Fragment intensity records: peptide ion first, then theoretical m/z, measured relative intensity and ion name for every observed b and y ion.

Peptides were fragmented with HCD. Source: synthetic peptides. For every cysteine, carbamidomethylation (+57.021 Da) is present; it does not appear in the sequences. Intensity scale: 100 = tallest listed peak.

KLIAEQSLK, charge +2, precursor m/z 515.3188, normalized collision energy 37
147.113 23 "y1"
242.186 15 "b2"
260.197 10 "y2"
347.229 28 "y3"
355.270 10 "b3"
426.307 4 "b4"
475.287 20 "y4"
555.350 5 "b5"
604.330 23 "y5"
675.367 65 "y6"
683.409 4 "b6"
770.441 11 "b7"
788.451 100 "y7"
883.525 3 "b8"
901.535 49 "y8"

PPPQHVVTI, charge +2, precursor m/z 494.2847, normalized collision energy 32
132.102 31 "y1"
195.113 8 "b2"
233.150 72 "y2"
279.145 80 "b5++"
328.679 100 "b6++"
378.214 32 "b7++"
420.224 29 "b4"
428.737 8 "b8++"
445.758 13 "y8++"
557.283 86 "b5"
656.352 53 "b6"
755.420 38 "b7"
793.457 12 "y7"
890.509 27 "y8"

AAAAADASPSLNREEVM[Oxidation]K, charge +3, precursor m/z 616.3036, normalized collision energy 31
143.081 60 "b2"
147.113 7 "y1"
214.119 66 "b3"
285.156 27 "b4"
294.148 7 "y2"
356.193 6 "b5"
393.217 5 "y3"
471.220 4 "b6"
522.259 2 "y4"
542.257 1 "b7"
609.811 34 "y10++"
653.327 29 "y11++"
688.846 47 "y12++"
746.359 72 "y13++"
781.878 100 "y14++"
817.396 57 "y15++"
852.915 36 "y16++"
888.433 3 "y17++"
921.446 2 "y7"
1121.562 2 "y9"
1218.615 11 "y10"
1305.647 2 "y11"

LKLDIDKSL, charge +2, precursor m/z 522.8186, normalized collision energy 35
132.102 16 "y1"
219.134 37 "y2"
242.186 60 "b2"
347.229 33 "y3"
355.270 23 "b3"
462.256 31 "y4"
466.277 62 "y8++"
470.297 18 "b4"
575.340 25 "y5"
583.381 7 "b5"
690.367 56 "y6"
698.408 13 "b6"
803.451 100 "y7"
826.503 11 "b7"
913.535 3 "b8"
931.546 20 "y8"

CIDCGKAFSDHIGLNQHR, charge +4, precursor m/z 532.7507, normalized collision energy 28
175.119 16 "y1"
274.122 10 "b2"
312.178 10 "y2"
325.514 4 "y8+++"
362.696 9 "y6++"
389.149 5 "b3"
419.238 15 "y7++"
440.236 10 "y3"
465.569 9 "y12+++"
487.768 13 "y8++"
508.267 4 "y13+++"
527.274 68 "y14+++"
545.281 5 "y9++"
554.279 11 "y4"
580.618 100 "y15+++"
588.797 21 "y10++"
646.263 6 "b11++"
662.331 20 "y11++"
697.850 21 "y12++"
724.385 45 "y6"
790.408 21 "y14++"
837.469 8 "y7"
870.423 8 "y15++"

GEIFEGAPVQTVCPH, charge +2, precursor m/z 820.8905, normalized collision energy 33
156.077 57 "y1"
187.071 47 "b2"
253.130 55 "y2"
300.155 58 "b3"
413.160 62 "y3"
447.224 9 "b4"
469.232 17 "y8++"
504.750 1 "y9++"
512.229 20 "y4"
576.266 3 "b5"
613.276 26 "y5"
633.288 2 "b6"
671.316 1 "y12++"
704.325 5 "b7"
741.335 16 "y6"
840.403 5 "y7"
937.456 100 "y8"
1008.493 11 "y9"
1065.515 40 "y10"
1194.557 15 "y11"
1341.626 9 "y12"
1454.710 1 "y13"

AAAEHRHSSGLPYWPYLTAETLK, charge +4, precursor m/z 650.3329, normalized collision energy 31
143.081 1 "b2"
147.113 4 "y1"
361.245 4 "y3"
480.220 1 "b5"
490.287 4 "y4"
502.736 15 "b10++"
518.290 34 "y9++"
521.920 2 "b14+++"
559.279 82 "b11++"
561.324 8 "y5"
607.805 35 "b12++"
611.329 2 "y10++"
636.321 1 "b6"
662.372 28 "y6"
689.337 100 "b13++"
773.380 2 "b7"
775.456 33 "y7"
782.376 34 "b14++"
912.434 2 "b16++"
938.519 22 "y8"
1035.572 47 "y9"
1117.550 19 "b11"
1377.666 2 "b13"

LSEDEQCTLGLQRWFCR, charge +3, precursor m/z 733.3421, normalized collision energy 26
201.123 26 "b2"
330.166 1 "b3"
412.703 1 "y5++"
445.193 8 "b4"
476.732 4 "y6++"
533.274 5 "y7++"
561.785 28 "y8++"
574.235 4 "b5"
618.327 12 "y9++"
668.851 24 "y10++"
702.294 1 "b6"
748.866 49 "y11++"
812.895 48 "y12++"
877.417 43 "y13++"
934.930 91 "y14++"
999.451 99 "y15++"
1042.968 100 "y16++"

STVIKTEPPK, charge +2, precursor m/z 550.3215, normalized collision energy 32
147.113 4 "y1"
189.087 23 "b2"
244.166 24 "y2"
288.155 25 "b3"
341.218 100 "y3"
350.205 5 "y6++"
380.216 1 "b7++"
401.239 8 "b4"
406.747 9 "y7++"
428.742 3 "b8++"
456.282 21 "y8++"
470.261 4 "y4"
477.269 1 "b9++"
506.806 10 "y9++"
529.334 2 "b5"
571.309 20 "y5"
630.382 4 "b6"
699.404 41 "y6"
759.425 18 "b7"
812.488 38 "y7"
856.477 4 "b8"
911.556 16 "y8"
953.530 1 "b9"
1012.604 1 "y9"

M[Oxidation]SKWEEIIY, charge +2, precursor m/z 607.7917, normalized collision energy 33
182.081 71 "y1"
235.075 4 "b2"
295.165 44 "y2"
363.170 8 "b3"
404.171 17 "b6++"
549.249 7 "b4"
678.292 13 "b5"
807.334 91 "b6"
920.418 100 "b7"
1033.502 9 "b8"

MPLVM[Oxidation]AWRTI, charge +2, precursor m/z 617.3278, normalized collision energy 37
132.102 2 "y1"
229.101 25 "b2"
233.150 4 "y2"
342.185 100 "b3"
389.251 18 "y3"
397.205 6 "y6++"
441.253 8 "b4"
446.739 5 "y7++"
551.807 26 "y9++"
575.330 32 "y4"
646.367 74 "y5"
659.326 1 "b6"
793.403 70 "y6"
892.471 72 "y7"
1005.555 39 "y8"
1102.608 17 "y9"

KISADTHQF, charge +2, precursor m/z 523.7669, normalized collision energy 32
166.086 11 "y1"
242.186 10 "b2"
294.145 13 "y2"
377.198 10 "b7++"
431.204 18 "y3"
441.227 30 "b8++"
532.251 25 "y4"
718.315 9 "y6"
753.389 41 "b7"
805.348 100 "y7"
918.432 33 "y8"

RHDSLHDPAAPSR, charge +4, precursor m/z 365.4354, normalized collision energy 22
147.587 1 "b2++"
175.119 5 "y1"
180.106 34 "y3++"
205.101 2 "b3++"
215.624 4 "y4++"
248.617 1 "b4++"
249.461 2 "b6+++"
262.151 11 "y2"
287.804 18 "b7+++"
294.167 1 "b2"
299.669 13 "y6++"
320.155 33 "b8+++"
343.834 20 "b9+++"
357.182 1 "y7++"
359.204 90 "y3"
367.513 1 "b10+++"
373.688 8 "b6++"
409.194 2 "b3"
425.712 1 "y8++"
430.241 26 "y4"
431.202 76 "b7++"
479.728 29 "b8++"
496.226 1 "b4"
515.247 100 "b9++"
525.770 2 "y10++"
550.765 12 "b10++"
583.283 2 "y11++"
598.331 8 "y6"
609.310 8 "b5"
713.358 1 "y7"
746.369 3 "b6"
861.396 5 "b7"